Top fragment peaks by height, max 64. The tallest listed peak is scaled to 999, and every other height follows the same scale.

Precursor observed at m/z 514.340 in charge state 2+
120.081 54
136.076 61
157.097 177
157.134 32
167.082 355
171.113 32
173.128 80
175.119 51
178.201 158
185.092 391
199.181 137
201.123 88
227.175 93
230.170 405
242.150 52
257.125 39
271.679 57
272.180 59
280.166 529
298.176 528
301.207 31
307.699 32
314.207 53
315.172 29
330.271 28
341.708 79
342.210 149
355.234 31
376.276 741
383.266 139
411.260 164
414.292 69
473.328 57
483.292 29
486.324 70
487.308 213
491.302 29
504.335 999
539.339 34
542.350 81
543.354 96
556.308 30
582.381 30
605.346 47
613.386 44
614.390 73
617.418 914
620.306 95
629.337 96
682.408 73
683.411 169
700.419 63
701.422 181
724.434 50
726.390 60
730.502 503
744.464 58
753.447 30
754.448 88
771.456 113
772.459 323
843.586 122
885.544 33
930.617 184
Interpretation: ISIPIQK[TMT6plex]
Estimated confidence: 70%
Fragment assignments:
- 173.128: a2
- 201.123: b2
- 230.170: tag ion
- 280.166: internal-SIP-H2O
- 298.176: internal-SIP
- 314.207: b3
- 376.276: y1
- 383.266: a4
- 411.260: b4
- 486.324: y2-H2O
- 487.308: y2-NH3
- 504.335: y2
- 617.418: y3

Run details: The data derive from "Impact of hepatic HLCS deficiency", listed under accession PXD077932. Biological source: Mus musculus. Experimental condition: run type: fraction series; material: liver; genotype: Hlcs floxed; time: 24 h fasted; tmt mix: eGFP-injected control and iCre-injected Hlcs liver knockout; fraction: 5. Enzyme: trypsin. Note that the data were acquired on Orbitrap Fusion Lumos with HCD fragmentation.